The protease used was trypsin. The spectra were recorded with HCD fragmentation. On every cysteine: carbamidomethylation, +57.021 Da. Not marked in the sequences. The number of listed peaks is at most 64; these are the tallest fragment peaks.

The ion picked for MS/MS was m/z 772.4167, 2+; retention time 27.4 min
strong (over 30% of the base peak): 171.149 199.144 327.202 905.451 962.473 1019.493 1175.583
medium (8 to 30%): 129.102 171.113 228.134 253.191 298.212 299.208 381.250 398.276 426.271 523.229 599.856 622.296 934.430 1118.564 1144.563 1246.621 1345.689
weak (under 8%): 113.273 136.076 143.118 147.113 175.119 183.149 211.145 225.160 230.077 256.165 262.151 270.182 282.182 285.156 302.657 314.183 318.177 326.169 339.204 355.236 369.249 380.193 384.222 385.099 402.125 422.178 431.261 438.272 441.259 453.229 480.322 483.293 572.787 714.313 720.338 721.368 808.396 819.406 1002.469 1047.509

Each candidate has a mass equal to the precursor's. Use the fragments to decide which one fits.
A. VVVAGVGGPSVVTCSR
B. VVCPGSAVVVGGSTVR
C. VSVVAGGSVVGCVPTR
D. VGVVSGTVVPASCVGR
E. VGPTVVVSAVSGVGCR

(A)
Matched b and y fragment ions: 19 for A, 3 for B, 1 for C, 3 for D and 1 for E.

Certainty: 99%
Ions assigned:
143.118	internal VA-CO
171.113	internal VA
171.149	a2+
175.119	y1+
199.144	b2+
228.134	internal VAG
262.151	y2+
270.182	internal VVA
285.156	internal AGVG
298.212	b3+
327.202	internal VVAG
369.249	b4+
398.276	a5+
422.178	y3+
426.271	b5+
453.229	y8++
523.229	y4+
622.296	y5+
721.368	y6+
808.396	y7+
905.451	y8+
962.473	y9+
1002.469	y10-NH3+
1019.493	y10+
1118.564	y11+
1175.583	y12+
1246.621	y13+
1345.689	y14+
Another precursor seems to contribute: GDNDPIDVCEIGNK (2+, m/z 773.35): y1+ 147.113, y3+ 318.177, b4+ 402.125, y4+ 431.261, y6+ 720.338, y7+ 819.406, y8+ 934.430, y9+ 1047.509, y10+ 1144.563